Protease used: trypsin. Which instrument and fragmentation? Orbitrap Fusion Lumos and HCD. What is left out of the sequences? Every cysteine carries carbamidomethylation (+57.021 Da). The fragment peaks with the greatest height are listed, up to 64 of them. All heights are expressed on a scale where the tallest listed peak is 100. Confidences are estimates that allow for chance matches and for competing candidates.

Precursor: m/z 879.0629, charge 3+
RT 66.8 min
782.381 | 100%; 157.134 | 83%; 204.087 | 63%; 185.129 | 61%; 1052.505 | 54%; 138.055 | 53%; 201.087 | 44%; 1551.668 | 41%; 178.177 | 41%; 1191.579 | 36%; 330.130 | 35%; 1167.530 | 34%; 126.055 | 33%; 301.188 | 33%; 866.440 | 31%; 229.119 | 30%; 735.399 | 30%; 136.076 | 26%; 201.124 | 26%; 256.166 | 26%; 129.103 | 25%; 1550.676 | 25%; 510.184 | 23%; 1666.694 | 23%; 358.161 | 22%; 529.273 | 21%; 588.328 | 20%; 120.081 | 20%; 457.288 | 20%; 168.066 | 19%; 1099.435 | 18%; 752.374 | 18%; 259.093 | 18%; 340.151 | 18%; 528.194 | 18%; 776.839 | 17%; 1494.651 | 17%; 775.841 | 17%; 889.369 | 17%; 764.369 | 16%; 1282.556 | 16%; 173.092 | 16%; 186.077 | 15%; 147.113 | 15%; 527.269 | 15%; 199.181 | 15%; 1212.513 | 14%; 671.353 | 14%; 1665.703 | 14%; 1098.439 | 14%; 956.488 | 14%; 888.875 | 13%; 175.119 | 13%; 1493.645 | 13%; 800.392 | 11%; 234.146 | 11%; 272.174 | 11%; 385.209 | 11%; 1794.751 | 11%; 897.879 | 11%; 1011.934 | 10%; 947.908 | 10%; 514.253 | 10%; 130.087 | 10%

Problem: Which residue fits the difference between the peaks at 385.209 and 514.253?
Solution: Observed difference: 129.044. Matching residue: glutamate (E). Residue mass: 129.043.

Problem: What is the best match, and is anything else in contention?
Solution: ALAEEVEVQ(+0.98)DGPNDDGEMFMRPGK, probable

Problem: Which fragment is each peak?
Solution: 157.134 is a2, 185.129 is b2, 1052.505 is y9, 1551.668 is y14 M+1, 330.130 is internal-AEE, 1167.530 is y10, 301.188 is y3, 866.440 is y7, 735.399 is y6, 256.166 is b3, 129.103 is y1-18, 1550.676 is y14, 1666.694 is y15 M+1, 358.161 is internal-EEV, 588.328 is y5, 120.081 is imm. F, 457.288 is y4, 340.151 is internal-EEV-18, 1494.651 is y13 M+1, 775.841 is y14(2+), 889.369 is y16-17(2+), 1282.556 is y11, 147.113 is y1, 1665.703 is y15, 888.875 is y16-18(2+), 1493.645 is y13, 385.209 is b4, 1794.751 is y16, 897.879 is y16(2+), 1011.934 is y18(2+), 514.253 is b5, 130.087 is y1-17